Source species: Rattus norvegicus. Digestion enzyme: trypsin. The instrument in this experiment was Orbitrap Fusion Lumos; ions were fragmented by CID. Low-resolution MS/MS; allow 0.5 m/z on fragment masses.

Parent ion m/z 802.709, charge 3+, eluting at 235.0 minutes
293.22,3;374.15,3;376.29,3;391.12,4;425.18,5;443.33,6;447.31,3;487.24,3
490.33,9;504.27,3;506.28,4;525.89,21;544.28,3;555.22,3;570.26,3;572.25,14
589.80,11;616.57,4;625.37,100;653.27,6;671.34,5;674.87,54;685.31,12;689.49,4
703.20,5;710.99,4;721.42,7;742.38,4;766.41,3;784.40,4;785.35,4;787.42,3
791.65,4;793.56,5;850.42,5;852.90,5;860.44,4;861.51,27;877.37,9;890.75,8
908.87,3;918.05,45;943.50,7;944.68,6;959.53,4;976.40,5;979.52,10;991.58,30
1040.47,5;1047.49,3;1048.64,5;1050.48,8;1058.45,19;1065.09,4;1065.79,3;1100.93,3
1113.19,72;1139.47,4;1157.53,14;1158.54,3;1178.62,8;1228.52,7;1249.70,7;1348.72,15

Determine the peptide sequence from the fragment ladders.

At charge 3+, a precursor m/z of 802.709 gives a neutral mass of 2405.105 Da.

The y series is read from the C-terminus and starts from water plus a proton (19.018):
y ion 425.18: +406.16 = a gap that this step does not resolve
y ion 572.25: +147.07 = F
y ion 685.31: +113.06 = L/I
y ion 943.50: +258.19 = perhaps E + E
y ion 1058.45: +114.95 = D
y ion 1157.53: +99.08 = V
y ion 1228.52: +70.99 = A
Spacing between the final y ion and MH+: 1177.59 = a gap that this step does not resolve

Stepping through the b ions from the N-terminus, beginning from a proton (1.007):
b2 506.28: +505.27 = perhaps E + F, or E + M(+15.99), or L/I + Y, after taking off the terminal +229.16 (order unknown)
b4 721.42: +215.14 = perhaps N + T, or Q + S (order unknown)
b5 850.42: +129.00 = E
b6 979.52: +129.10 = E
b7 1050.48: +70.96 = A
b8 1178.62: +128.14 = Q
b9 1249.70: +71.08 = A
b10 1348.72: +99.02 = V

Sequence with mass gaps: [505.27 Da][215.14 Da]EEAQAVD[258.19 Da]LF[406.16 Da]. Read L as L or I.

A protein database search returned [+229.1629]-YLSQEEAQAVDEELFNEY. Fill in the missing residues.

505.27: [+229.1629]-YL, 505.310 by calculation
215.14: SQ, 215.091 by calculation
258.19: EE, 258.085 by calculation
406.16: NEY, 406.149 by calculation
Calculated mass 2405.111 Da; observed 2405.105 Da.

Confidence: 0.99
Peak labels: y3 425.18 | y4 572.25 | y5 685.31 | y7 943.50 | y8 1058.45 | y9 1157.53 | y10 1228.52 | b2 506.28 | b4 721.42 | b5 850.42 | b6 979.52 | b6++ 490.33 | b7 1050.48 | b7++ 525.89 | b8 1178.62 | b8++ 589.80 | b9 1249.70 | b9++ 625.37 | b10 1348.72 | b10++ 674.87 | b13++ 861.51 | b14++ 918.05 | b15++ 991.58 | b16++ 1048.64 | b17++ 1113.19 | y2-H2O 293.22 | y4-NH3 555.22 | y8-H2O 1040.47 | y9-H2O 1139.47 | y9 13C 1158.54